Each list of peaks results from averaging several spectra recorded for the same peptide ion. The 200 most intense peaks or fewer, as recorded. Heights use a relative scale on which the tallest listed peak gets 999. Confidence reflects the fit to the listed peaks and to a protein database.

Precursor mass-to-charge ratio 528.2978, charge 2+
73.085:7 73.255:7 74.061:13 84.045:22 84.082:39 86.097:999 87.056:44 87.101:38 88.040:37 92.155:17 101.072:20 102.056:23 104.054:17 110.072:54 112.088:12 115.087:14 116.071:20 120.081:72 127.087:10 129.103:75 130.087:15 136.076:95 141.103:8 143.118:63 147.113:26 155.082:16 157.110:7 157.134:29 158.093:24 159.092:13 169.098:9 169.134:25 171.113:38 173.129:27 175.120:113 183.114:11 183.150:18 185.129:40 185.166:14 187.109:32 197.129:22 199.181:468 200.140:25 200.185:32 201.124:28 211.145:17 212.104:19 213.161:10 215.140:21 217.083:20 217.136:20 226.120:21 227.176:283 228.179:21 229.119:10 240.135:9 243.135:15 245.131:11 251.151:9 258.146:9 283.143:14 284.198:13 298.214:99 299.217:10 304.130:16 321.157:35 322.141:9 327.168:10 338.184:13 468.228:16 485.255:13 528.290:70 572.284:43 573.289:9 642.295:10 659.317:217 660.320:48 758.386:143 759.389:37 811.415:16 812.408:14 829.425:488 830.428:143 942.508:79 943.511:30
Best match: ILAVSSFYR, probability 0.99
PTMs: none
Cleavages seen: 8 of 8
Ion assignments: 86.097 -> imm L/I; 829.425 -> y7; 199.181 -> a2; 227.176 -> b2; 659.317 -> y5; 830.428 -> y7 isotope; 758.386 -> y6; 175.120 -> y1; 298.214 -> b3; 136.076 -> imm Y; 942.508 -> y8; 120.081 -> imm F; 143.118 -> int. AV-CO; 660.320 -> y5 isotope; 572.284 -> y4; 185.129 -> int. LA; 171.113 -> int. AV; 87.101 -> imm L/I isotope; 759.389 -> y6 isotope; 321.157 -> y2-NH3; 200.185 -> a2 isotope; 187.109 -> int. VS; 943.511 -> y8 isotope; 157.134 -> int. LA-CO; 158.093 -> y1-NH3; 228.179 -> b2 isotope; 811.415 -> y7-H2O; 304.130 -> int. SSF-H2O; 468.228 -> y3-NH3; 812.408 -> y7-H2O isotope; 338.184 -> y2; 485.255 -> y3; 284.198 -> int. LAV; 112.088 -> imm R-NH3; 299.217 -> b3 isotope; 642.295 -> y5-NH3; 573.289 -> y4 isotope; 258.146 -> int. AVS; 169.098 -> int. VS-H2O; 240.135 -> int. AVS-H2O; 322.141 -> int. SSF; 157.110 -> y1-H2O

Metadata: The sample material stems from Escherichia coli. Method used for fragmentation: HCD.